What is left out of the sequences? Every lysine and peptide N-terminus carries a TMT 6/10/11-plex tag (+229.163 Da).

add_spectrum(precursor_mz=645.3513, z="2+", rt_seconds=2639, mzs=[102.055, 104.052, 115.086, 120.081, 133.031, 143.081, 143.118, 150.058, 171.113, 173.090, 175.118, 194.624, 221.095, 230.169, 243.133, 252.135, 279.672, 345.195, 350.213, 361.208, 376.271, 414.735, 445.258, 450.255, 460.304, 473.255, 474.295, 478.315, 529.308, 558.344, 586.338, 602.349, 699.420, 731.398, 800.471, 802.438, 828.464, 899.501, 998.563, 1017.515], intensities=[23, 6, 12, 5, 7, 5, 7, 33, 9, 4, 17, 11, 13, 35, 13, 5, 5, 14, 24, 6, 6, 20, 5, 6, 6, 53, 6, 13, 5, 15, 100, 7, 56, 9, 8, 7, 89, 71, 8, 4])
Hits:
* DQILEAVAAM (likely, 65%)
* DQIIEAVAAM (long shot, 25%)
The I/L forms fit the peaks equally well.
Neutral mass: 1288.688 Da
Annotation (best match):
150.058,y1
221.095,y2
345.195,b1
473.255,b2
586.338,b3
699.420,b4
828.464,b5
899.501,b6
998.563,b7
445.258,a2
558.344,a3
800.471,a5
115.086,int(AA-CO)
143.081,int(AA)
143.118,int(AV-CO)
171.113,int(AV)
243.133,int(LE)
102.055,imm E
104.052,imm M
230.169,intact tag

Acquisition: Peptides were generated by digestion with trypsin. Acquired with HCD fragmentation.